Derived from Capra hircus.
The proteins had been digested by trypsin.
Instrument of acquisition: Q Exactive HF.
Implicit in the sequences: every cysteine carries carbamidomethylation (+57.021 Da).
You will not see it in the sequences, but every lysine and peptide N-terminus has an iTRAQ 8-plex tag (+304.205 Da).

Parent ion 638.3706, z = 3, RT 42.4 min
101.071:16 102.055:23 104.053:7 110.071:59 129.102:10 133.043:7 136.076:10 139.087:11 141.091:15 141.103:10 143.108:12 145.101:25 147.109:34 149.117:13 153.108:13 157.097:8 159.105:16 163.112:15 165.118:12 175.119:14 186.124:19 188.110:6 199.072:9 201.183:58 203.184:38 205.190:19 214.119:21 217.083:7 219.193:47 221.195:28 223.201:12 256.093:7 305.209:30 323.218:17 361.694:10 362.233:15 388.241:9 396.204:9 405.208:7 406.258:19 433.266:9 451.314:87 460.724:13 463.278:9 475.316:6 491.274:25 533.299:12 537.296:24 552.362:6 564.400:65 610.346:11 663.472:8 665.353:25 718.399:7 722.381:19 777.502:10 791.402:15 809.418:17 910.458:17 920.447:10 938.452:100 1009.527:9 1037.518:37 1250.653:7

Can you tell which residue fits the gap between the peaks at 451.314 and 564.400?
Gap 113.086: leucine or isoleucine (L/I), residue mass 113.084.

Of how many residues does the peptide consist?
The peptide has 12 residues.

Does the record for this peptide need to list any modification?
No modification to report.

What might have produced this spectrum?
TMQGSEVVNVLK
Chance of being right: 99%

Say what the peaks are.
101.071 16 imm(Q)
102.055 23 imm(E)
104.053 7 imm(M)
110.071 59 unknown
129.102 10 unknown
133.043 7 unknown
136.076 10 unknown
139.087 11 unknown
141.091 15 unknown
141.103 10 unknown
143.108 12 unknown
145.101 25 unknown
147.109 34 unknown
149.117 13 unknown
153.108 13 unknown
157.097 8 unknown
159.105 16 unknown
163.112 15 unknown
165.118 12 unknown
175.119 14 unknown
186.124 19 unknown
188.110 6 unknown
199.072 9 unknown
201.183 58 unknown
203.184 38 unknown
205.190 19 unknown
214.119 21 unknown
217.083 7 unknown
219.193 47 unknown
221.195 28 unknown
223.201 12 unknown
256.093 7 unknown
305.209 30 cleaved tag
323.218 17 unknown
361.694 10 unknown
362.233 15 unknown
388.241 9 unknown
396.204 9 unknown
405.208 7 unknown
406.258 19 b1
433.266 9 unknown
451.314 87 y1
460.724 13 unknown
463.278 9 unknown
475.316 6 unknown
491.274 25 unknown
533.299 12 unknown
537.296 24 b2
552.362 6 unknown
564.400 65 y2
610.346 11 unknown
663.472 8 y3
665.353 25 b3
718.399 7 unknown
722.381 19 b4
777.502 10 y4
791.402 15 b5-H2O
809.418 17 b5
910.458 17 a6
920.447 10 b6-H2O
938.452 100 b6
1009.527 9 a7
1037.518 37 b7
1250.653 7 b9

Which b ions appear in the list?
b1, b2, b3, b4, b5, b6, b7 and b9.

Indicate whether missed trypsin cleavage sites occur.
No, none.